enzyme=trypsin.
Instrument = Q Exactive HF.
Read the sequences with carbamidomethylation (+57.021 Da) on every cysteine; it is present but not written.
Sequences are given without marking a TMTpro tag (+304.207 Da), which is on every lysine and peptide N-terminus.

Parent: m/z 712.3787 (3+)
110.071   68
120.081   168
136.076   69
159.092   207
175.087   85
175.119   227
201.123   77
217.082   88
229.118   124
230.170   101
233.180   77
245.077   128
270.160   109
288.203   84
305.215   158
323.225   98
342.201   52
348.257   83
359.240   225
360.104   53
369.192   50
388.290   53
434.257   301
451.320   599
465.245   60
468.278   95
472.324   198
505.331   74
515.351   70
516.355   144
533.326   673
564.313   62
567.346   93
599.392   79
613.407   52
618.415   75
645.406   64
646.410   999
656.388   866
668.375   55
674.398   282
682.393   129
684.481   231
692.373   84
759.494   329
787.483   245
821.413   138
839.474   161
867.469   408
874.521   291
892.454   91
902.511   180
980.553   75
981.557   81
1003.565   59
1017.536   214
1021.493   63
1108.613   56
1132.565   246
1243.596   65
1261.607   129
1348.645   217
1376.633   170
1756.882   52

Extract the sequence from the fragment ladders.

At charge 3+, a precursor m/z of 712.3787 gives a neutral mass of 2134.114 Da.

Starting from water plus a proton (19.018), the y series reads from the C-terminus:
y1 175.119: +156.101 = R
y2 288.203: +113.084 = L/I
y3 359.240: +71.037 = A
y4 472.324: +113.084 = L/I
y ion 674.398: +202.074 = maybe A + M, or D + S; order not shown
y ion 787.483: +113.085 = L/I
y ion 902.511: +115.028 = D
y ion 1017.536: +115.025 = D
y ion 1132.565: +115.029 = D
y ion 1261.607: +129.042 = E
y ion 1376.633: +115.026 = D
Gap from the last y ion to MH+: 758.49 = residues left unassigned

b ladder as read from the N-terminus, with a proton (1.007) as the base:
b1 434.257: +433.250 = E with the terminal +304.21
b2 533.326: +99.069 = V
b3 646.410: +113.084 = L/I
b4 759.494: +113.084 = L/I
b5 874.521: +115.027 = D
b6 1003.565: +129.044 = E
b ion 1348.645: +345.080 = residues left unassigned

Putting the steps together: EVLLDEDDDL<gap 202.074>LALR. This is not a full sequence. Leu and Ile weigh the same, so both are written L.

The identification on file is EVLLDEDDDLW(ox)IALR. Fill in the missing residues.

Gap 202.074 -> W(ox) (202.074)
Its calculated mass is 2134.112 Da, and the precursor gives 2134.114.

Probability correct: 0.90
Fragment annotation: {"175.119": "y1", "288.203": "y2", "359.240": "y3", "472.324": "y4", "674.398": "y5", "787.483": "y6", "902.511": "y7", "1017.536": "y8", "1132.565": "y9", "1261.607": "y10", "1376.633": "y11", "434.257": "b1", "533.326": "b2", "646.410": "b3", "759.494": "b4", "874.521": "b5", "1003.565": "b6", "1348.645": "b9", "1243.596": "y10-H2O", "505.331": "a2", "618.415": "a3", "201.123": "int. LD-CO", "217.082": "int. DE-CO", "229.118": "int. LD", "245.077": "int. DE", "342.201": "int. LLD", "360.104": "int. DED", "159.092": "imm W", "305.215": "cleaved tag"}